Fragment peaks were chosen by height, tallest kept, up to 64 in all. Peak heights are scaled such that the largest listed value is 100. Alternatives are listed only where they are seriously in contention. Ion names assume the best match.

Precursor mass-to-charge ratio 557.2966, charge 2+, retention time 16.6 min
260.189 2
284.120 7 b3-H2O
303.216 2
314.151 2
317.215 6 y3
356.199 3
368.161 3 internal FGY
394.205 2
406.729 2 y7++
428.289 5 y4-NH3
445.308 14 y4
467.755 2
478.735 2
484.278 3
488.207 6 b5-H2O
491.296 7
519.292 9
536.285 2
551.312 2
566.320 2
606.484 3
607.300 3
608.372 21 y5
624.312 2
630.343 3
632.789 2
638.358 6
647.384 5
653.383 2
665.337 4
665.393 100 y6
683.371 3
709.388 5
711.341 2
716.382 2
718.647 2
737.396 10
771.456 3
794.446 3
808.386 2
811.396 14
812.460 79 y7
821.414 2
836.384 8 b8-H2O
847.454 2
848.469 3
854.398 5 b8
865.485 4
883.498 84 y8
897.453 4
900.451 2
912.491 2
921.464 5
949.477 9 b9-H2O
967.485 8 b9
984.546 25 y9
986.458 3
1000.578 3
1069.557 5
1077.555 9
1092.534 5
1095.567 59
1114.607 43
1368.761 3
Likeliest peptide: ETAFGYKGLK
Confidence in the match: 0.99
Close rivals: none
Modifications: none; Formula: C52H80N12O15; Calculated mass: 1112.5866 Da; Error: -7.1 ppm; Share of listed intensity explained: 59%; Bonds covered: 9 of 9; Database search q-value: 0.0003; From protein: Histone acetyltransferase type B catalytic subunit (HAT1, O14929); Protein positions: 64-73; Organism: Homo sapiens

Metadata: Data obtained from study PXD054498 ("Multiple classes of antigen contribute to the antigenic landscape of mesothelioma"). Organism(s): Homo sapiens. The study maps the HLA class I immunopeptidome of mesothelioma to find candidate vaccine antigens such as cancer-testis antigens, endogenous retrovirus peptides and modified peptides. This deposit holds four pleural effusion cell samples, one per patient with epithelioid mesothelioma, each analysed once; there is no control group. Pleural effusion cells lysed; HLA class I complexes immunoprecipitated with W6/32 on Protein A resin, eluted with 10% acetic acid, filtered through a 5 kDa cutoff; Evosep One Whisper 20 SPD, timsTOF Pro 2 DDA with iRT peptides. Conditions of this sample: material: pleural effusion cells; clinical group: epithelioid malignant pleural mesothelioma; extract: HLA class I peptides (W6/32 immunoprecipitation). The samples were not digested with a protease. These spectra were measured on Bruker Daltonics timsTOF series.